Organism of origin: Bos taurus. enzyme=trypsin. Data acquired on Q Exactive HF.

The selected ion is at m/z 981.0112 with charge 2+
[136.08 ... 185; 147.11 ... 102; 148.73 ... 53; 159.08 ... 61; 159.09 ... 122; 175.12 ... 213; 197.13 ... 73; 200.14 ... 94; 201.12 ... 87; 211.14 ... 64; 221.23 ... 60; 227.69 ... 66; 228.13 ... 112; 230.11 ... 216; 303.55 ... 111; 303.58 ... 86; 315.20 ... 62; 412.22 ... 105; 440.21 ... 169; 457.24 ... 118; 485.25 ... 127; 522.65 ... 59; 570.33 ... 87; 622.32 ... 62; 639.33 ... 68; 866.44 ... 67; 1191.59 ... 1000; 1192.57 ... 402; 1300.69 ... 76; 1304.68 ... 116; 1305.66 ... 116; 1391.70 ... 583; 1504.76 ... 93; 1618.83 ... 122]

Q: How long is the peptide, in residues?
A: 17 residues long.

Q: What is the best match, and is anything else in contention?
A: TGALNISLPFSFIDFYR
Assignment confidence: near certain

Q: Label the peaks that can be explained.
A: 175.12 (y1); 485.25 (y3); 1191.59 (y9); 1304.68 (y10); 1391.70 (y11); 1504.76 (y12); 1618.83 (y13); 159.08 (b2); 230.11 (b3); 457.24 (b5); 570.33 (b6); 440.21 (b5-NH3); 639.33 (b7-H2O); 200.14 (int LN-CO); 201.12 (int IS); 211.14 (int LP); 228.13 (int LN); 136.08 (Imm-Y)